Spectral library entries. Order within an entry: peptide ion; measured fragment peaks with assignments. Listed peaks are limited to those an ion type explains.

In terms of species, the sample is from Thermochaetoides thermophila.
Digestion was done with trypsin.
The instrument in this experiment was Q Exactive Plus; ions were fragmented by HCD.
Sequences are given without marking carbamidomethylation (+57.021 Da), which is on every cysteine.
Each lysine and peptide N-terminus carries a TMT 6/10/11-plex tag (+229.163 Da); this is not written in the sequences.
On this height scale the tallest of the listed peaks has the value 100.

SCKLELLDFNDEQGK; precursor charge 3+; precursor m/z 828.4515
120.080=9 imm. F
230.170=49 cleaved tag
376.275=23 y1
417.749=5 b3++
433.296=32 y2
465.782=6 b4-NH3++
538.811=48 b5++
544.329=6 y3-NH3
561.354=21 y3
595.353=28 b6++
651.895=29 b7++
672.387=6 y4-H2O
690.396=29 y4
709.408=100 b8++
782.944=13 b9++
805.423=18 y5
822.446=20 p-H2O+++
822.778=47 p-NH3+++
839.964=17 b10++
897.477=36 b11++
919.467=22 y6
961.997=15 b12++
1066.535=28 y7
1076.609=5 b5
1084.070=5 y14++
1181.561=22 y8
1189.690=6 b6
1294.651=10 y9
1407.730=6 y10
1417.814=8 b8
Assignment confidence: confident, 99%

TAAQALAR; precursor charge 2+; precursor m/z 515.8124
112.087=7 imm. R-NH3
158.092=13 y1-NH3
175.119=70 y1
229.129=20 y2-NH3
230.170=44 cleaved tag
246.155=5 y2
303.222=8 a1
331.217=18 b1
342.213=7 y3-NH3
359.239=4 y3
402.254=12 b2
430.276=6 y4
473.291=22 b3
506.807=24 p-H2O++
558.336=7 y5
573.353=5 a4
601.350=51 b4
629.372=17 y6
644.394=7 a5
672.387=100 b5
700.409=36 y7
785.471=48 b6
856.511=24 b7
Assignment confidence: confident, 99%

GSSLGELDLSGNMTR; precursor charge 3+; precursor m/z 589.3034
102.055=4 imm. E
158.092=2 y1-NH3
175.119=12 y1
187.071=15 internal-GE
201.123=12 internal-SL
229.118=11 internal-LD
230.170=5 cleaved tag
259.103=3 internal-SGN
259.140=3 y2-NH3
276.166=4 y2
374.223=3 b2
407.206=3 y3
415.181=3 internal-GELD
433.260=3 a3
443.245=3 b3-H2O
461.255=22 b3
521.249=6 y4
546.344=10 a4
561.243=3 y5-NH3
574.339=35 b4
578.271=47 y5
631.360=46 b5
647.292=3 y6-H2O
648.277=5 y6-NH3
665.303=91 y6
732.408=19 a6
760.403=100 b6
778.387=38 y7
873.489=7 b7
875.403=4 y8-H2O
893.414=46 y8
970.501=3 b8-H2O
988.513=51 b8
1006.498=7 y9
Assignment confidence: confident, 99%

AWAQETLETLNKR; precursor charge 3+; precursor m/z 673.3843
159.091=28 imm. W
175.119=50 y1
230.170=100 cleaved tag
273.212=21 a1
301.206=42 b1
430.778=44 y5++
487.283=23 b2
558.323=37 b3
602.366=31 y8++
629.394=25 y3-NH3
667.384=36 p-H2O+++
686.374=48 b4
730.917=20 y10++
766.435=43 y11++
815.421=33 b5
843.528=16 y5-NH3
859.474=63 y12++
916.473=29 b6
922.510=22 b12++
923.011=29 b12++ iso1
989.596=17 y6
1158.597=17 b8
Assignment confidence: confident, 99%

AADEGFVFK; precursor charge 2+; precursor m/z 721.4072
230.170=96 cleaved tag
273.211=24 a1
301.206=42 b1
344.249=8 a2
372.244=25 b2
376.275=58 y1
487.270=100 b3
523.343=66 y2
588.316=13 a4
616.313=45 b4
622.412=30 y3
645.339=5 a5
673.333=30 b5
712.399=27 p-H2O++
769.480=13 y4
792.405=21 a6
820.401=68 b6
826.500=43 y5
891.476=11 a7
919.469=58 b7
937.532=10 y6-H2O
955.543=68 y6
1038.543=7 a8
1066.535=37 b8
1070.571=30 y7
1141.604=43 y8
Assignment confidence: confident, 99%